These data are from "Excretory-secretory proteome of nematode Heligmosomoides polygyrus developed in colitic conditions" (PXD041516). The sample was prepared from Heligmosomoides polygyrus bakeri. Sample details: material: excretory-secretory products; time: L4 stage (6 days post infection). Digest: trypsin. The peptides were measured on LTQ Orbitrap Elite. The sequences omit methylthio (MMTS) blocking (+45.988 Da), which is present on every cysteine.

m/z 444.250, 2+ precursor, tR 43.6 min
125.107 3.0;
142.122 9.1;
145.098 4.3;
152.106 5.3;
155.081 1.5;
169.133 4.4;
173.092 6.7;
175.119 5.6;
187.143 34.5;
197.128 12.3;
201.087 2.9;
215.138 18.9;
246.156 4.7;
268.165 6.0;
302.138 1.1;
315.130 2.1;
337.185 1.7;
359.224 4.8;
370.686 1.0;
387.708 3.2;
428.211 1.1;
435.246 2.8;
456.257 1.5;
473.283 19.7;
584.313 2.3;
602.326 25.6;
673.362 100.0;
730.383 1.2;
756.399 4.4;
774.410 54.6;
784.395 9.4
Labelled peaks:
175.12	y_1 +R
246.16	y_2 +A
473.28	y_4 +NL
602.33	y_5 +E
673.36	y_6 +A
337.19	y_6++
774.41	y_7 +T
387.71	y_7++
215.14	b_2 +LT
456.26	y_4-NH3
584.31	y_5-H2O
756.40	y_7-H2O
197.13	b_2-H2O
268.17	b_3-H2O
187.14	a_2
435.25	precursor-H2O++
145.10	internal TA-CO
155.08	internal TA-H2O
173.09	internal TA
201.09	internal AE
315.13	internal AEN
428.21	internal AENL
Likeliest peptide: LTAENLAR (99%)
PTMs: none; Share of listed intensity explained: 89%; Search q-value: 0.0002; Protein's organism: Heligmosomoides polygyrus; Neutral mass: 886.485 Da